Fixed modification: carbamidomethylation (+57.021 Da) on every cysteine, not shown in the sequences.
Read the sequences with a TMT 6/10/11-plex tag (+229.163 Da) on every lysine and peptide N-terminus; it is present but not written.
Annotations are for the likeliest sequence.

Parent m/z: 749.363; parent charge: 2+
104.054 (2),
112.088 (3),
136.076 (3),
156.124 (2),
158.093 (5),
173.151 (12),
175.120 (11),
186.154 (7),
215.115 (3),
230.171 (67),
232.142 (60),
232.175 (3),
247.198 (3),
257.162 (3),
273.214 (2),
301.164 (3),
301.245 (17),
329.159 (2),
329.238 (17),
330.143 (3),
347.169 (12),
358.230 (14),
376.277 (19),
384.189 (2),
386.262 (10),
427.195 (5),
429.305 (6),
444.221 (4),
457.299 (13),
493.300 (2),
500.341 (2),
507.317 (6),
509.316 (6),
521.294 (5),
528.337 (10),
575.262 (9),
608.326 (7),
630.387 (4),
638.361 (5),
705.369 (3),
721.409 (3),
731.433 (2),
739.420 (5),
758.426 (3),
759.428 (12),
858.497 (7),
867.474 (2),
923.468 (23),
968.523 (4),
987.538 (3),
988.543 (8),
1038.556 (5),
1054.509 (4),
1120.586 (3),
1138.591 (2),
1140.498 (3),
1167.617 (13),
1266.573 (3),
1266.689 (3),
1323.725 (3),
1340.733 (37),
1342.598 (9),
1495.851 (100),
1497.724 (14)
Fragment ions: y1 175.120, y2 232.142, y3 347.169, y4 444.221, y5 575.262, y10 1140.498, b1 358.230, b2 521.294, b3 608.326, b4 721.409, b6 923.468, b7 1054.509, y1-NH3 158.093, y2-NH3 215.115, y3-H2O 329.159, y3-NH3 330.143, y4-NH3 427.195, a2 493.300, parent 1497.724, imm(M) 104.054, imm(R-NH3) 112.088, imm(Y) 136.076, whole tag 230.171
Call: QYSLSDMPN[Deamidated]GR (99%)
PTMs: deamidation on N9
Formula: C60[13C]4H101N16[15N]O22S
Calculated mass: 1496.7132 Da
Matched intensity: 41%
Bonds covered: 9 of 10
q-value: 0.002
Protein: Flavohemoprotein (hmp, P39662)
Species: Cupriavidus necator
Measured neutral mass: 1496.711 Da
Order not shown by the fragments: S5-D6

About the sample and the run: Sample origin: Cupriavidus necator H16. Cleaved with trypsin. The experiment used Q Exactive as its mass spectrometer. Peaks come from MaxQuant's processed lists, in which most multiply charged fragments are given as 1+.